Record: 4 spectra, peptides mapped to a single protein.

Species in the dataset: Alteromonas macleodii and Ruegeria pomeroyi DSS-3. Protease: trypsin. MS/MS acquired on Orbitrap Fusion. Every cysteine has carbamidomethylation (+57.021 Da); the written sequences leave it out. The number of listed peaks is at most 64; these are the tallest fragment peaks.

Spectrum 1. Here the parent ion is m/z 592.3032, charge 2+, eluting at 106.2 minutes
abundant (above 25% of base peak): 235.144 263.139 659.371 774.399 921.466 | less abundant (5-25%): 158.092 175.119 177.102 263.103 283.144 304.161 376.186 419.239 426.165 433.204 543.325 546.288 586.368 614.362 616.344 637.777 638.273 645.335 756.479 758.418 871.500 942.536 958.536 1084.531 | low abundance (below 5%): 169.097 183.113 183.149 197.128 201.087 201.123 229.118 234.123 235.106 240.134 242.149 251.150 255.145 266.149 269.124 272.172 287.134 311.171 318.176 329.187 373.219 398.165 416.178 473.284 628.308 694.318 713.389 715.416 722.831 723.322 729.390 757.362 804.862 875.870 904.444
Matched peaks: 175.119 y1 +R | 304.161 y2 +E | 433.204 y3 +E | 546.288 y4 +L | 659.371 y5 +L | 774.399 y6 +D | 921.466 y7 +F | 1084.531 y8 +Y | 263.139 b2 +VY | 158.092 y1-NH3 | 287.134 y2-NH3 | 416.178 y3-NH3 | 904.444 y7-NH3 | 235.144 a2 | 201.123 DL-CO internal | 229.118 DL internal | 235.106 FD-CO internal | 263.103 FD internal | 376.186 FDL internal | 426.165 YFD internal
Best candidate: VYFDLLEER, high, 99%

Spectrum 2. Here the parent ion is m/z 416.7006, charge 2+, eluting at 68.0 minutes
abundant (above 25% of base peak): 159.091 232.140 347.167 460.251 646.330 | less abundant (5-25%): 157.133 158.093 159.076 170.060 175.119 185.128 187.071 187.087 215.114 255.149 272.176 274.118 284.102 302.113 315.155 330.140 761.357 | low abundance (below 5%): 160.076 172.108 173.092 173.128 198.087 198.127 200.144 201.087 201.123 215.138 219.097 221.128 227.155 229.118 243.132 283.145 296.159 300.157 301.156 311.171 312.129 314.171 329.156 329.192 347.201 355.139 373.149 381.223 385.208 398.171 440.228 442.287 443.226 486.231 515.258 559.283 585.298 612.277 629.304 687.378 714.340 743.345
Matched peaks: 175.119 y1 +R | 232.140 y2 +G | 347.167 y3 +D | 460.251 y4 +L | 646.330 y5 +W | 761.357 y6 +D | 187.071 b2 +AD | 373.149 b3 +W | 486.231 b4 +L | 158.093 y1-NH3 | 215.114 y2-NH3 | 329.156 y3-H2O | 330.140 y3-NH3 | 443.226 y4-NH3 | 629.304 y5-NH3 | 315.155 y5-NH3^2 | 743.345 y6-H2O | 355.139 b3-H2O | 159.076 a2 | 201.123 LD-CO internal | 229.118 LD internal | 274.118 DW-CO internal | 302.113 DW internal | 159.091 W immonium
Best candidate: ADWLDGR, high, 99%

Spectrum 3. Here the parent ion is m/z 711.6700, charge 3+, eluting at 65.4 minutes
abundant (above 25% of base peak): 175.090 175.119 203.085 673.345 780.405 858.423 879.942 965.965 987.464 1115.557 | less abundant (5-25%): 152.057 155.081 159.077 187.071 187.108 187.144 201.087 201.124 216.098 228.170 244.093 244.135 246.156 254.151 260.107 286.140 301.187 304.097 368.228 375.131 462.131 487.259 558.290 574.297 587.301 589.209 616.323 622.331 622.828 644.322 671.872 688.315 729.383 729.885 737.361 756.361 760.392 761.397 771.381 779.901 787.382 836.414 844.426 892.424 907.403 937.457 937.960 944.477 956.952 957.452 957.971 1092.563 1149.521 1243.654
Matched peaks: 175.119 y1 +R | 246.156 y2 +A | 616.323 y5 +PSW | 673.345 y6 +G | 787.382 y7 +N | 858.423 y8 +A | 987.464 y9 +E | 1115.557 y10 +K | 558.290 y10^2 | 1243.654 y11 +K | 622.331 y11^2 | 671.872 y12^2 +V | 729.383 y13^2 +D | 779.901 y14^2 +T | 844.426 y15^2 +E | 879.942 y16^2 +A | 937.457 y17^2 +D | 965.965 y18^2 +G | 203.085 b2 +AM | 260.107 b3 +G | 375.131 b4 +D | 771.381 y14-NH3^2 | 956.952 y18-H2O^2 | 957.452 y18-NH3^2 | 175.090 a2 | 155.081 GP internal | 159.077 DA-CO internal | 187.071 DA internal | 201.087 AE internal | 228.170 VK internal | 244.093 GDA internal | 304.097 MGD internal | 622.828 y11^2 M+1 | 729.885 y13^2 M+1 | 780.405 y14^2 M+1 | 937.960 y17^2 M+1
Best candidate: AMGDAETDVKKEANGPSWAR, high, 99%

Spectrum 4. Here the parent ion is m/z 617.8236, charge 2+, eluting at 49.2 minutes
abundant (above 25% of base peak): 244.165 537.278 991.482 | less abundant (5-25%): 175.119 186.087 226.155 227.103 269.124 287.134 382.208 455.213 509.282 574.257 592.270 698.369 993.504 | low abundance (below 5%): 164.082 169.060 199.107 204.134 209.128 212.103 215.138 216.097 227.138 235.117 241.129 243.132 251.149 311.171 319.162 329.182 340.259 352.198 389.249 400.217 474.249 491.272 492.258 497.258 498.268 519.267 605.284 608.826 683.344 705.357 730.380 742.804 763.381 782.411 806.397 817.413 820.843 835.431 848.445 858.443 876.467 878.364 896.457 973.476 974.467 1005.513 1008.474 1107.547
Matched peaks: 244.165 y2 +PK | 698.369 y6 | 835.431 y7 +H | 186.087 b2 +AN | 287.134 b3 +T | 400.217 b4 +L | 537.278 b5 +H | 991.482 b9 | 226.155 y2-H2O | 227.138 y2-NH3 | 817.413 y7-H2O | 169.060 b2-NH3 | 269.124 b3-H2O | 382.208 b4-H2O | 519.267 b5-H2O | 858.443 b8-H2O | 973.476 b9-H2O | 509.282 a5 | 199.107 PE-CO internal | 215.138 TL internal | 216.097 NT internal | 227.103 PE internal | 235.117 HP internal | 243.132 EL internal | 251.149 LH internal | 311.171 NTL-H2O internal | 329.182 NTL internal | 352.198 TLH internal | 455.213 PELD internal
Best candidate: ANTLHPELDPK, high, 99%

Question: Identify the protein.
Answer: 2-oxoglutarate dehydrogenase E1 component (sucA, Q5LXC7, Ruegeria pomeroyi).

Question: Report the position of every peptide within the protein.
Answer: AMGDAETDVKKEANGPSWAR (48-67), ANTLHPELDPK (148-158), ADWLDGR (563-569), VYFDLLEER (871-879).

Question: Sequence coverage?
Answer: 47 of 985 residues (5%).